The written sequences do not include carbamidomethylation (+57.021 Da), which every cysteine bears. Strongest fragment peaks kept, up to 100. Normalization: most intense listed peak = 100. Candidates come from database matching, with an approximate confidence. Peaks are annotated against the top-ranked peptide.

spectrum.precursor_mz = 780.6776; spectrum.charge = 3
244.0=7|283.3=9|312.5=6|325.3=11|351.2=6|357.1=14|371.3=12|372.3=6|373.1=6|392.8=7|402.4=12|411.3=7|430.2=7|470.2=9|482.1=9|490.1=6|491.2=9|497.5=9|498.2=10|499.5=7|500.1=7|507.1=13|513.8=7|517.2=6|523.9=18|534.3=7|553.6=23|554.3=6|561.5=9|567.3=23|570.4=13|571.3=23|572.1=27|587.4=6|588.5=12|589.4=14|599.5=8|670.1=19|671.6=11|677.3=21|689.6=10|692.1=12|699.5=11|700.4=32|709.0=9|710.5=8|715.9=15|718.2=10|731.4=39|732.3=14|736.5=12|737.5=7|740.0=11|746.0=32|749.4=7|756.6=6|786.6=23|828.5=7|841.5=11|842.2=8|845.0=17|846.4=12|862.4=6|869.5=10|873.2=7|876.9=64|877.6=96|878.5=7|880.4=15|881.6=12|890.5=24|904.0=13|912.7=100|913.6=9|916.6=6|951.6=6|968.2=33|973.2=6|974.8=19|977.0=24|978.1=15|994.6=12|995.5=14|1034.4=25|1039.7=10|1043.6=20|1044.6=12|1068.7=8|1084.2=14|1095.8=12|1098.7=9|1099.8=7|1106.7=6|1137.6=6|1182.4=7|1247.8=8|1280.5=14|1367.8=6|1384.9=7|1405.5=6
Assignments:
| m/z | ion |
|---|---|
| 498.2 | y3 |
| 700.4 | y5 |
| 828.5 | y6 |
| 1043.6 | y8 |
| 731.4 | y12^2 |
| 876.9 | y14^2 |
| 912.7 | y15^2 |
| 977.0 | y16^2 |
| 1034.4 | y17^2 |
| 1098.7 | y18^2 |
| 517.2 | b5 |
| 968.2 | y16-18^2 |
| 500.1 | b5-17 |
| 599.5 | y4 or b11^2 |
| 1044.6 | y8 isotope |
Putative IDs:
1. SGENEAYQM[+15.9949]GDVSQKTTWHR (90%)
Modified residues: oxidation on M9 | Matched intensity: 28% | Cleavages seen: 10 of 19 | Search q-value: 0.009 | From protein: Single-stranded DNA-binding protein, mitochondrial (SSBP1, A0A8D0RKF5) | Neutral mass: 2339.011 Da

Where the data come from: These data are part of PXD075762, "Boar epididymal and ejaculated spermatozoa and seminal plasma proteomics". Species of origin: Sus scrofa domesticus. Conditions of this sample: strain: Pietrain; material: epididymal spermatozoa; health: mature fertile; fraction: gel band 18; extract: SDS extraction, SDS-PAGE in-gel tryptic digest. Protease: trypsin. Recorded with CID fragmentation (instrument: LTQ Orbitrap Velos). Fragments were measured at unit resolution, so match them within 0.5 m/z.